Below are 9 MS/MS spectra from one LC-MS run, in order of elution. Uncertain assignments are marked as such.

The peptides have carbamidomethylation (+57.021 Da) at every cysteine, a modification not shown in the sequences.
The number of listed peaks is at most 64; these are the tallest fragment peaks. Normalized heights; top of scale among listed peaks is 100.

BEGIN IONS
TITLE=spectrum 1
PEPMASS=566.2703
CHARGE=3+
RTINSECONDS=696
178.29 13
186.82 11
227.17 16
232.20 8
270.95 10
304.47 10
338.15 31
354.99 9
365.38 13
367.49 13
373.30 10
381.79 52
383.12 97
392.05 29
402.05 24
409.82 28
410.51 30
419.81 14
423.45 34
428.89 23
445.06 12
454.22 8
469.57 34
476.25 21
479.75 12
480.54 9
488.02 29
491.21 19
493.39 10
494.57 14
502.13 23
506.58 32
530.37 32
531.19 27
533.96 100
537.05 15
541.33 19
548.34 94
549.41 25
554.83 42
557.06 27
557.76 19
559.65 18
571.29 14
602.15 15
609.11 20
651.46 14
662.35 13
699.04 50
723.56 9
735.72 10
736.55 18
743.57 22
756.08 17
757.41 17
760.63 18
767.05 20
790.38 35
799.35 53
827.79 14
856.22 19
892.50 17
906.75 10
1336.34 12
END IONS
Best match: DAGEEIKTM[Oxidation]SAGSWAK
Probability: 65%
Other contenders: another sequence or form - 35%
Neutral mass: 1695.789 Da
What each peak is: 373.30 = b4, 491.21 = y4, 502.13 = b5, 548.34 = y5, 549.41 = y5 13C, 743.57 = b7, 756.08 = y14(2+), 767.05 = b15-H2O(2+)

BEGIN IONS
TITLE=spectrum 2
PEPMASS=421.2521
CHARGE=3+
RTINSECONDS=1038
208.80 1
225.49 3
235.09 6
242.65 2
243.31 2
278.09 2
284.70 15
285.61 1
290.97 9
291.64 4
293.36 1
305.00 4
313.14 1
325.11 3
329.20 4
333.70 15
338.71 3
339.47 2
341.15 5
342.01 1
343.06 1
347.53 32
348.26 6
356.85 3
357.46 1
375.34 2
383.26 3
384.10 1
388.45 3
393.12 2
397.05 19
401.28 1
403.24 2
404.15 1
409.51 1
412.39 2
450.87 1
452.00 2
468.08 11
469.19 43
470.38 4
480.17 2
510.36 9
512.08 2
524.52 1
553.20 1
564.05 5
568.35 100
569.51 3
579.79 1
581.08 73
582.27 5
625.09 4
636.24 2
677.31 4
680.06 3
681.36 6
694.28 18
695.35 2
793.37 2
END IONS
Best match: no peptide assigned
Neutral mass: 1260.734 Da

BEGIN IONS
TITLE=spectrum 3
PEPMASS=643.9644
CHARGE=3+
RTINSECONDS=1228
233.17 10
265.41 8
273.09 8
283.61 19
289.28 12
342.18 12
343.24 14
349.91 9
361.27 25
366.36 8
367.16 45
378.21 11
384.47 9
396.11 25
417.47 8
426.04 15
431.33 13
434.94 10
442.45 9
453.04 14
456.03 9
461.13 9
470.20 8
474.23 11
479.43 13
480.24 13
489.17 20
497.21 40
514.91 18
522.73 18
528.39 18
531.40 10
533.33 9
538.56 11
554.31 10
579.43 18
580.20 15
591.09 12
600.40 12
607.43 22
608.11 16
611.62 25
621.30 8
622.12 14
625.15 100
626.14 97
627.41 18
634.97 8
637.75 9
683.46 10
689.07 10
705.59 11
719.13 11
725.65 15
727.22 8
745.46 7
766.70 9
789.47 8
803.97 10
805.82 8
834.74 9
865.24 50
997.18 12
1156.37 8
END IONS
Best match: none found
Neutral mass: 1928.871 Da

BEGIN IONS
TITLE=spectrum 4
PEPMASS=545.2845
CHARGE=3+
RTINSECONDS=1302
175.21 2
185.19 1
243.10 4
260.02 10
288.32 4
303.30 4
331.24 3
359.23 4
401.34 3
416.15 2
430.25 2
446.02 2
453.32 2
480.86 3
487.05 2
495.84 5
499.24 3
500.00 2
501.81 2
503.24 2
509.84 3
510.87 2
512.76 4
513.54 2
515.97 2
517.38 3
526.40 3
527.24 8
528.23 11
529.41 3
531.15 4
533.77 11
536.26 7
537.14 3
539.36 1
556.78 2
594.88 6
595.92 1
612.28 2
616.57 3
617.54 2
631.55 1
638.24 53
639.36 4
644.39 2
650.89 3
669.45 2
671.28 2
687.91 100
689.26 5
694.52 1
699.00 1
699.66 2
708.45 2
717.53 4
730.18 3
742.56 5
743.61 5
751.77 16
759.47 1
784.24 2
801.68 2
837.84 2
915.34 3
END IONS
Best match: MQVSVENTTALERR
Probability: 99%
Other contenders: none
Mods: none
Formula: C66H116N22O24S
Neutral mass: 1632.832 Da
What each peak is: 243.10 = b2-NH3, 260.02 = b2, 359.23 = b3, 480.86 = y8(2+), 527.24 = b5-H2O, 528.23 = b5-NH3, 529.41 = b5-NH3 13C, 594.88 = y10(2+), 638.24 = y11(2+), 687.91 = y12(2+), 751.77 = y13(2+)

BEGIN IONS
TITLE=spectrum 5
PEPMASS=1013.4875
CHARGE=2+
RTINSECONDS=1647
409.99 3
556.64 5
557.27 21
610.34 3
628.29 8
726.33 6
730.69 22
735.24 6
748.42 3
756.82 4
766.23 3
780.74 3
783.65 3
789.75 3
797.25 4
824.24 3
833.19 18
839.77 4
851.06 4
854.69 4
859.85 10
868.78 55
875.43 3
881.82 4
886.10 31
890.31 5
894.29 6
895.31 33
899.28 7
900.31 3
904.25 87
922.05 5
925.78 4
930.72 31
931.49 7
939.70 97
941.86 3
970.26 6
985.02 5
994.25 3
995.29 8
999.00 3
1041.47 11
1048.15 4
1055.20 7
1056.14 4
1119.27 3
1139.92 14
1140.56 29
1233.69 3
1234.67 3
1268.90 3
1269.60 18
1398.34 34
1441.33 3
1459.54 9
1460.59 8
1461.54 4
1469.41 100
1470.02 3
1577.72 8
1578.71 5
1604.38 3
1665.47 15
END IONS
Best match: not identified
Neutral mass: 2024.960 Da

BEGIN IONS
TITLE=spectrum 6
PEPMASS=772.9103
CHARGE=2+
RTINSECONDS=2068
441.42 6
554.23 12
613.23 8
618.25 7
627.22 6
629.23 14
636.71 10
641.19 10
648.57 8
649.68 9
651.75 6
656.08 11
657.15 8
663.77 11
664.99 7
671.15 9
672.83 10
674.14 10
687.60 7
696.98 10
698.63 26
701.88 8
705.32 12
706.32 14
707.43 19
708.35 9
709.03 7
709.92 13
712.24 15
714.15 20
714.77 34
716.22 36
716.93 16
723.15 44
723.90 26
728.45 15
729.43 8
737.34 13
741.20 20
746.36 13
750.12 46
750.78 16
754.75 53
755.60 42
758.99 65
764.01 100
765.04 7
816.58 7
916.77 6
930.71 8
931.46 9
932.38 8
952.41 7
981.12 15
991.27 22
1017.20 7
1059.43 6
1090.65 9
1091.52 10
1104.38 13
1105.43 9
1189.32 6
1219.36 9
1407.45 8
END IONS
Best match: QAPADANLTFEVLR
Probability: 25%
Other contenders: another sequence or form - 75%
Neutral mass: 1543.806 Da
What each peak is: 554.23 = b6, 709.03 = y13(2+), 746.36 = y6-H2O, 764.01 = precursor-H2O(2+)

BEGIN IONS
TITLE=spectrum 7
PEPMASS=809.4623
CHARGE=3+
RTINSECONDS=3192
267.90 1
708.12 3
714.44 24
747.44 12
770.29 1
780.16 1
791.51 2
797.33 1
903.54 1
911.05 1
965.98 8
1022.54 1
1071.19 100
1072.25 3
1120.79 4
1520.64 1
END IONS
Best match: unidentified
Neutral mass: 2425.365 Da

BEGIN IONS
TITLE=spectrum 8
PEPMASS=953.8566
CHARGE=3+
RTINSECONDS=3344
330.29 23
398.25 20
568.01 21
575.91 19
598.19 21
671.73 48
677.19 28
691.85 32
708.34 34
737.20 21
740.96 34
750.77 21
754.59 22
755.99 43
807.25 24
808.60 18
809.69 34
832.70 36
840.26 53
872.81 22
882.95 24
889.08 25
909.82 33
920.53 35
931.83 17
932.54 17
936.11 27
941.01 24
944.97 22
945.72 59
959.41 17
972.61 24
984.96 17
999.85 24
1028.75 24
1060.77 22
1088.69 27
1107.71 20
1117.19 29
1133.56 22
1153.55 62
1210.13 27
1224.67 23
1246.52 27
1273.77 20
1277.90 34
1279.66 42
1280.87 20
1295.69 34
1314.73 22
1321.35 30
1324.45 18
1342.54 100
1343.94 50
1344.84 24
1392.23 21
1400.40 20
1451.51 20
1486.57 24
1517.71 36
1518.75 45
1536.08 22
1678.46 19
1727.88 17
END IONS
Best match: VLSGAGLRGQVAGQTALSTVGQAGAGLTYR
Probability: 60%
Other contenders: another sequence or form - 40%
Neutral mass: 2858.548 Da
What each peak is: 598.19 = b7, 737.20 = y7, 754.59 = b8, 808.60 = y8, 1117.19 = b25-H2O(2+), 1324.45 = y28(2+)

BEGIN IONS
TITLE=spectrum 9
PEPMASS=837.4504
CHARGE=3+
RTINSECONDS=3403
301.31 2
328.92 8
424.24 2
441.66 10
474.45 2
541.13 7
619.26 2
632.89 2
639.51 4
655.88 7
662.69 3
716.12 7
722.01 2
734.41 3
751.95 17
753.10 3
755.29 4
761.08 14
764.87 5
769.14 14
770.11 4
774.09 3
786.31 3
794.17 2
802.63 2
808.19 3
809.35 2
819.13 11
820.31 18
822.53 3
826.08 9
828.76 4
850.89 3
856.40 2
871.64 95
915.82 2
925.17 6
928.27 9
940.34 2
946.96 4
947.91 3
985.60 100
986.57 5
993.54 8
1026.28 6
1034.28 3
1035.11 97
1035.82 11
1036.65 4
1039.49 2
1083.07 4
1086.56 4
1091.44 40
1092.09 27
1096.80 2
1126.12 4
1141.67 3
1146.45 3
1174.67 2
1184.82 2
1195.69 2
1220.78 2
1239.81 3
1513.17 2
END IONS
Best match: DNVIVDLGNNAEALLAREDIISR
Probability: 90%
Other contenders: none
Mods: none
Formula: C106H180N32O38
Neutral mass: 2509.329 Da
What each peak is: 328.92 = b3, 541.13 = b5, 761.08 = y21(3+), 769.14 = b7, 770.11 = b7 13C, 808.19 = b8-H2O, 826.08 = b8, 871.64 = y16(2+), 928.27 = y17(2+), 940.34 = b9, 985.60 = y18(2+), 1035.11 = y19(2+), 1091.44 = y20(2+)

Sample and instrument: The digestion used trypsin. Run on LTQ Orbitrap, fragmented with CID. Fragment tolerance: 0.5 m/z.